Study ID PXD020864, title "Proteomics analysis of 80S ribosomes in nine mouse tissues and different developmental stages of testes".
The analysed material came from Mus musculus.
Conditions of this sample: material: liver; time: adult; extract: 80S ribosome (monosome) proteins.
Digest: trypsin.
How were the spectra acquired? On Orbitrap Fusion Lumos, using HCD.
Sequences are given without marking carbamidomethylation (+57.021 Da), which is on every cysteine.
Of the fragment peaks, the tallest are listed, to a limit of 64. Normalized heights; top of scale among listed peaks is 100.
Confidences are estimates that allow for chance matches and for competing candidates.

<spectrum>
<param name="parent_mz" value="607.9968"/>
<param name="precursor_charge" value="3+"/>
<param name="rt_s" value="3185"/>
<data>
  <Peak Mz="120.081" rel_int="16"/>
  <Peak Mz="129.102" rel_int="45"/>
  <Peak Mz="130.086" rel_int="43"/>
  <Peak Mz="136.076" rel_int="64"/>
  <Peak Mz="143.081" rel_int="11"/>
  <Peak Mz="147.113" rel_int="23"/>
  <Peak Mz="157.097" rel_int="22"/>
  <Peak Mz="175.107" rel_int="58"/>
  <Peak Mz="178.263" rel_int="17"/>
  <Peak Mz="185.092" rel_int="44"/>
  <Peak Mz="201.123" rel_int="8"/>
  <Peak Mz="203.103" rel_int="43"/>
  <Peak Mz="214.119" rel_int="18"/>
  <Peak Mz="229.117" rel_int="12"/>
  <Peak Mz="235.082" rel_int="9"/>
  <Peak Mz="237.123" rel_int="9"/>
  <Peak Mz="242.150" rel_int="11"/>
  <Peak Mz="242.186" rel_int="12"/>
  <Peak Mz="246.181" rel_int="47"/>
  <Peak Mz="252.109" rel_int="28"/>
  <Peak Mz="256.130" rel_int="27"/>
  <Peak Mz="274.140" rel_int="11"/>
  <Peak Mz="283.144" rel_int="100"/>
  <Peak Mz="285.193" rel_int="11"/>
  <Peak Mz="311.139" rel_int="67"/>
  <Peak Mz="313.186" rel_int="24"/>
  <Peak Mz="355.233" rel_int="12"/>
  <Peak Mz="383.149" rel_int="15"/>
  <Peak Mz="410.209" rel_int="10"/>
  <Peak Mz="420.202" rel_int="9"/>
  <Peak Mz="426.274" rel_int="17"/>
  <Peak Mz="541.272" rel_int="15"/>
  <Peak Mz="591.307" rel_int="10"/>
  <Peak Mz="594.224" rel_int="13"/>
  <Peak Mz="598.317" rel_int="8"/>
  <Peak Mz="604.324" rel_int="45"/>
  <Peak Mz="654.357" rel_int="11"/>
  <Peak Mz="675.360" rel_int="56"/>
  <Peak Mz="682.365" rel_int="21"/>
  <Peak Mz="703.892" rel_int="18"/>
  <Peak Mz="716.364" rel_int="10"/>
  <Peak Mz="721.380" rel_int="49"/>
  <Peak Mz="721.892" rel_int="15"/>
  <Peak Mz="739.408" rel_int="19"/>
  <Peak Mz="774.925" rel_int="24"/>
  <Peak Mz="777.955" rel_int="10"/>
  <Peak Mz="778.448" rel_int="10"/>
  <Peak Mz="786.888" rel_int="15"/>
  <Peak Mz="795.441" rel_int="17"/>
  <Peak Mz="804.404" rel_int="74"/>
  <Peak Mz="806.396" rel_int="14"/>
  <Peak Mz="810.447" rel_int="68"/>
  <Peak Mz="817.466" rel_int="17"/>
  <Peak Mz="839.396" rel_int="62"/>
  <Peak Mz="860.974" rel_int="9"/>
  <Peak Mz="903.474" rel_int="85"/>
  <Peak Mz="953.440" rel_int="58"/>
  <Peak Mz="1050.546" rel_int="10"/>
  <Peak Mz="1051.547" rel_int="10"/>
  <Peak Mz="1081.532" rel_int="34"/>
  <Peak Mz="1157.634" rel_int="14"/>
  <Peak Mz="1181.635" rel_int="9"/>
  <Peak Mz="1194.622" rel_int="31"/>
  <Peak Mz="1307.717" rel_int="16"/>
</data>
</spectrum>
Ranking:
- TTAAAVILKNPSYMDVK	secure, 99%
PTMs: none
Elemental formula: C81H136N20O25S
Monoisotopic mass: 1820.9706 Da
Backbone bonds with an ion: 12 of 16
From protein: Microsomal triglyceride transfer protein large subunit (Mttp, O08601)
Protein positions: 541-557
Protein's organism: Mus musculus
Peak annotations:
129.102 y1-H2O
130.086 y1-NH3
136.076 imm. Y
143.081 internal-AA
147.113 y1
175.107 a2
185.092 b2-H2O
203.103 b2
214.119 internal-AAA
242.150 internal-AAV
242.186 internal-LK
246.181 y2
256.130 b3-H2O
274.140 b3
313.186 internal-AAAV
355.233 internal-AAVI
420.202 y7^2
426.274 b9-H2O^2
541.272 y9^2
594.224 internal-PSYMD
654.357 y11^2
703.892 y12^2
739.408 y13^2
774.925 y14^2
810.447 y15^2
839.396 y7
860.974 y16^2
953.440 y8
1081.532 y9
1194.622 y10
1307.717 y11
Apparently also in the isolation window: YFVEAGAMAVR (2+), giving b2 311.139, b3 410.209, y6 604.324, y7 675.360, y8 804.404, y9 903.474, y10 1050.546